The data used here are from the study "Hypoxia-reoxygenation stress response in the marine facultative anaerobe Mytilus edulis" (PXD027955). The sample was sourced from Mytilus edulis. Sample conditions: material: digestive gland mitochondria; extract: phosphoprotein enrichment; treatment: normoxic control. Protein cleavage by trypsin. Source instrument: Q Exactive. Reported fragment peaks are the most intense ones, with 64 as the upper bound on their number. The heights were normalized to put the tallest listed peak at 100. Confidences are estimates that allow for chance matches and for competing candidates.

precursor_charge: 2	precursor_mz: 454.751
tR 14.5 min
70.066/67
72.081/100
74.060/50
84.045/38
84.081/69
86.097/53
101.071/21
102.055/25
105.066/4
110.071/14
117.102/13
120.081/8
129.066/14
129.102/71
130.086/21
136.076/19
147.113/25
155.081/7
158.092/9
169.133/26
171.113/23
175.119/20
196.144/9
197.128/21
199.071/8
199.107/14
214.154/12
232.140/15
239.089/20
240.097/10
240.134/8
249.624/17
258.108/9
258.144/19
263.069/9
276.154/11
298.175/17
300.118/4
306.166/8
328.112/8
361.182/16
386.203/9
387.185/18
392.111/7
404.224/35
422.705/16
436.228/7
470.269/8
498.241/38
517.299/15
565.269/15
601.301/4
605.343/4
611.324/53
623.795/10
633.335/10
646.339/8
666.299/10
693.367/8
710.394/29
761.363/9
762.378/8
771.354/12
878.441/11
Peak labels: immonium P (70.066), immonium V (72.081), a1 (74.060), immonium E-H2O (84.045), immonium L/I (86.097), immonium E (102.055), immonium H (110.071), y1-NH3 (158.092), int PV-CO (169.133), a2 (171.113), y1 (175.119), int PV (197.128), b2 (199.107), y2 (232.140), y4++ (249.624), b3 (298.175), y5++ (306.166), y3 (361.182), y7++ (404.224), y4 (498.241), y5 (611.324), int PVLHEG (633.335), y6-NH3 (693.367), y6 (710.394)
Possible identities:
* TPVLHEGR | 99%
Mods: none | Monoisotopic mass: 907.4876 Da | Bond coverage: 7 of 7 | Protein: DNASE2 (MEDL_49018, A0A8S3TYD3) | Measured neutral mass: 907.487 Da | Order taken from the database: none